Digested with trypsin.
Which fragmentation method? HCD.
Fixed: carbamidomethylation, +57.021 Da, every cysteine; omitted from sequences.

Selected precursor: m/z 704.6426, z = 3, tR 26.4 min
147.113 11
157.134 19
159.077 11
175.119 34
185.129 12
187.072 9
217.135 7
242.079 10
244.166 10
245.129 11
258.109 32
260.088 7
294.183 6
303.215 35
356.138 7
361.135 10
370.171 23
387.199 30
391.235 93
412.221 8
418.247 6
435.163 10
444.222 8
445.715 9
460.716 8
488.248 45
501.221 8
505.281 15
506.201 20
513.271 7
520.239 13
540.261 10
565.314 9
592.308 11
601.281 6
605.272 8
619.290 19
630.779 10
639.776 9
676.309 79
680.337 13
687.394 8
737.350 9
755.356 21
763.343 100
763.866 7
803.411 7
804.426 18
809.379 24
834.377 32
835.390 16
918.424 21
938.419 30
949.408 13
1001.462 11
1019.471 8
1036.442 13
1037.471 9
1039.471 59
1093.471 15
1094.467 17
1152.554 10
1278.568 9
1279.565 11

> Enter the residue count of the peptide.
Peptide length = 20 residues.

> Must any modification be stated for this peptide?
No, none.

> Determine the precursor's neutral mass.
2110.906 Da, obtained as 3 × (m/z − 1.00728).

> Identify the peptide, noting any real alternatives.
LASMHSQYTGSDASGMTPDR
Confidence: very high, 99%
Not ruled out: none

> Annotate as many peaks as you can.
157.134 [a2], 159.077 [AS internal], 175.119 [y1], 185.129 [b2], 187.072 [DA internal], 242.079 [GSD-H2O internal], 244.166 [a3], 260.088 [GSD internal], 356.138 [SMH internal], 361.135 [TGSD internal], 370.171 [y3-NH3], 387.199 [y3], 488.248 [y4], 540.261 [b5], 601.281 [y5-H2O], 619.290 [y5], 630.779 [b12-H2O^2], 639.776 [b12^2], 676.309 [y6], 737.350 [b7-H2O], 755.356 [b7], 763.343 [y7], 834.377 [y8], 918.424 [b8], 949.408 [y9], 1001.462 [b9-H2O], 1019.471 [b9], 1036.442 [y10], 1093.471 [y11], 1094.467 [y11 M+1]

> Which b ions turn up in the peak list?
b2, b5, b7, b8, b9 and b12.